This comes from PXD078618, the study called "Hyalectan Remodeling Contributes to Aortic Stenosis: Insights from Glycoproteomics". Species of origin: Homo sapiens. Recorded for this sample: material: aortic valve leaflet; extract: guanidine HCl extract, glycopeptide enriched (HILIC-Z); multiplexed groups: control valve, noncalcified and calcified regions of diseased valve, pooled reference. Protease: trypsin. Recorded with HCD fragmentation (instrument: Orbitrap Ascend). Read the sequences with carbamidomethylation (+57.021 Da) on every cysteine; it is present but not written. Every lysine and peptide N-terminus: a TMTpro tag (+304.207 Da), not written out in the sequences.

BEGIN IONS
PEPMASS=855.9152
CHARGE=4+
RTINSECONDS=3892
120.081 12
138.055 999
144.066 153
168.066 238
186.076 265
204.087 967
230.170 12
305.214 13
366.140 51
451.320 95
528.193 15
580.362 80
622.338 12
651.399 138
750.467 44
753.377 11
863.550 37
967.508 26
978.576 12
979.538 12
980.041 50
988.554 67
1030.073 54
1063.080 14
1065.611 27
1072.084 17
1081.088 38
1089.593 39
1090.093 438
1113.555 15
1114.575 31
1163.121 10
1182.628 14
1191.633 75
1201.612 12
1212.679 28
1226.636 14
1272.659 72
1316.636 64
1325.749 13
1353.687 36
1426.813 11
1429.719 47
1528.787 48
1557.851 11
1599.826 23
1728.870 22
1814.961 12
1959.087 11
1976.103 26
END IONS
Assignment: N[+1444.5339]MTLFSDLVAEK, 0.90
PTMs: an N-glycan of composition HexNAc4Hex3Fuc1 on N1
Theoretical neutral mass: 3419.6284 Da
Error: +1.0 ppm
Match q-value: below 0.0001
Protein match: Collagen alpha-2(VI) chain (COL6A2, P12110)
Organism: Homo sapiens
Order not shown by the fragments: T3-L4
Identified fragments: 120.08 is imm F; 138.06 is oxonium HexNAc fragment; 144.07 is oxonium HexNAc fragment; 168.07 is oxonium HexNAc-2H2O; 186.08 is oxonium HexNAc-H2O; 204.09 is oxonium HexNAc; 305.21 is whole tag; 366.14 is oxonium HexHexNAc; 451.32 is y1; 528.19 is oxonium Hex2HexNAc; 580.36 is y2; 651.40 is y3; 750.47 is y4; 863.55 is y5; 978.58 is y6; 988.55 is Y0²⁺; 1065.61 is y7; 1090.09 is Y1²⁺; 1113.56 is b7; 1163.12 is Y1+Fuc²⁺; 1191.63 is Y2²⁺; 1212.68 is y8; 1226.64 is b8; 1272.66 is Y3²⁺; 1353.69 is Y4²⁺; 1426.81 is y10; 1557.85 is y11; 1976.10 is Y0